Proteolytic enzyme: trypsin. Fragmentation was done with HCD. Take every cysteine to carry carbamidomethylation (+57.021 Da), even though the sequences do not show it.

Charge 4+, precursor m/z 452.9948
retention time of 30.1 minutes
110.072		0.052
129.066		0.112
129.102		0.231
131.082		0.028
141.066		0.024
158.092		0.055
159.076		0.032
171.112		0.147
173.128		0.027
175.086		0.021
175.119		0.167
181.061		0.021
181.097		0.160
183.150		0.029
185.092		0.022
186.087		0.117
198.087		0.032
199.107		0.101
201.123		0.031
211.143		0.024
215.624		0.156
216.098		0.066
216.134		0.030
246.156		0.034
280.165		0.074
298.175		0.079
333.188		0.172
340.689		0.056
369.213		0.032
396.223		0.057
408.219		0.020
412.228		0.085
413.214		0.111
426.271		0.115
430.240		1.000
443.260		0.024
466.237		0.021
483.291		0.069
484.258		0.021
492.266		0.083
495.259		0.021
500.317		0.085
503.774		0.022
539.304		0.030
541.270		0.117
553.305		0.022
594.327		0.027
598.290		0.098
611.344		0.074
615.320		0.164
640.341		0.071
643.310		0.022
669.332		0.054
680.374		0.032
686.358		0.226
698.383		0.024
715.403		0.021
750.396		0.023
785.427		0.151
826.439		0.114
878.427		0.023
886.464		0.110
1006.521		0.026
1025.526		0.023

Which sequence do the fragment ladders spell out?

The neutral mass is 1807.950 Da for the 4+ precursor at m/z 452.9948.

y series, read from the C-terminus, beginning at water plus a proton (19.018):
y1 175.119: +156.101 = R
y2 246.156: +71.037 = A
y3 333.188: +87.032 = S
y4 430.240: +97.052 = P
y6 615.320: +185.080 = a mass that would fit A + N, or G + Q
y7 686.358: +71.038 = A
y8 785.427: +99.069 = V
y9 886.464: +101.037 = T
The gap from the last y ion to the whole peptide (MH+) is 922.49, which corresponds to residues not identified by this step

b ions in order from the N-terminus, measured from a proton (1.007):
b2 216.134: +215.127 = a mass that would fit K + S
b4 426.271: +210.137 = a mass that would fit L/I + P
b5 483.291: +57.020 = G
b6 611.344: +128.053 = Q
b7 698.383: +87.039 = S
b8 826.439: +128.056 = Q

Joining the ladders at b 826.439 and y 886.464: 97.06 = P

The steps fix <215.127><210.137>GQSQPTVA<185.080>PSAR, where a mass stands for residues that they leave open.

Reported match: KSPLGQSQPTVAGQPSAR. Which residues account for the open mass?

215.127 Da is KS, whose residues add up to 215.127.
210.137 Da is PL, whose residues add up to 210.137.
185.080 Da is GQ, whose residues add up to 185.080.
Total: 1807.954 Da calculated, 1807.950 Da from the precursor.

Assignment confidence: high, 99%
Labelled peaks: y1 (175.119) | y2 (246.156) | y3 (333.188) | y4 (430.240) | y4^2+ (215.624) | y6 (615.320) | y7 (686.358) | y8 (785.427) | y9 (886.464) | y10^2+ (492.266) | b2 (216.134) | b4 (426.271) | b5 (483.291) | b6 (611.344) | b7 (698.383) | b8 (826.439) | y1-NH3 (158.092) | y4-H2O (412.228) | y4-NH3 (413.214) | y5-NH3 (541.270) | y6-NH3 (598.290) | y7-NH3 (669.332) | b2-NH3 (199.107) | b6-NH3 (594.327) | b7-H2O (680.374) | b7-H2O^2+ (340.689) | b10-H2O (1006.521) | b10-H2O^2+ (503.774) | b11-H2O^2+ (553.305) | int AG (129.066) | int SA-CO (131.082) | int SA-H2O (141.066) | int SA (159.076) | int LG (171.112) | int TV-CO (173.128) | int PL-CO (183.150) | int SP (185.092) | int GQ (186.087) | int QS-H2O (198.087) | int TV (201.123) | int PL (211.143) | int QS (216.098) | int SPL-H2O (280.165) | int SPL (298.175) | int PTVA (369.213) | int PLGQ (396.223)